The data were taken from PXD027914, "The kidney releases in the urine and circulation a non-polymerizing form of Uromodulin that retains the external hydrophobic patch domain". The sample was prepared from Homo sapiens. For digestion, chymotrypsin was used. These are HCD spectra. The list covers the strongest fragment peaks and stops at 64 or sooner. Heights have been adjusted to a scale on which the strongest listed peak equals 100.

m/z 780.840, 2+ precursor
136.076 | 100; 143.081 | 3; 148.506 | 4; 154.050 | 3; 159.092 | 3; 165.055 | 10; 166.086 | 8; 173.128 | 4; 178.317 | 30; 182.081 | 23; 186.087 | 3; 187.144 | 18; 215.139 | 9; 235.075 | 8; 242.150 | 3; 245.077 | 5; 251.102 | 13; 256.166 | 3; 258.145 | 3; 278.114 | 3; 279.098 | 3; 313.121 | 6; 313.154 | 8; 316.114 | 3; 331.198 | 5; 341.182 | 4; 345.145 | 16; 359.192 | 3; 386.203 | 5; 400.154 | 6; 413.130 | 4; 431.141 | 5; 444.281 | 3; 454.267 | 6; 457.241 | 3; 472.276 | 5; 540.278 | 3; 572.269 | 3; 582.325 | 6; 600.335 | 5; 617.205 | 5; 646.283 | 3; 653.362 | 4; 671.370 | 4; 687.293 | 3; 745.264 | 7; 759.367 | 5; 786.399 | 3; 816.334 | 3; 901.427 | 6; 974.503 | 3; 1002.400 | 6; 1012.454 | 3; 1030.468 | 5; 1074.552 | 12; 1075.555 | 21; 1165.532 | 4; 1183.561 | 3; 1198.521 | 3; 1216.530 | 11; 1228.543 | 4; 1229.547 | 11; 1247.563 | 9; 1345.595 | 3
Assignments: 182.081 y1, 345.145 y2, 215.139 b2, 359.192 b4, 786.399 b8, 901.427 b9, 1030.468 b10, 1216.530 b12, 341.182 b4-H2O, 1012.454 b10-H2O, 1198.521 b12-H2O, 187.144 a2, 331.198 a4, 245.077 internal-ED, 251.102 internal-DY-CO, 258.145 internal-ISG, 279.098 internal-DY, 316.114 internal-AED, 431.141 internal-DEAD, 136.076 imm. Y
Top hit: TISGVQAEDEADYY (confidence 0.75); alternatively TISGAQVEDEADYY (confidence 0.15)
Another sequence also explains some of the peaks.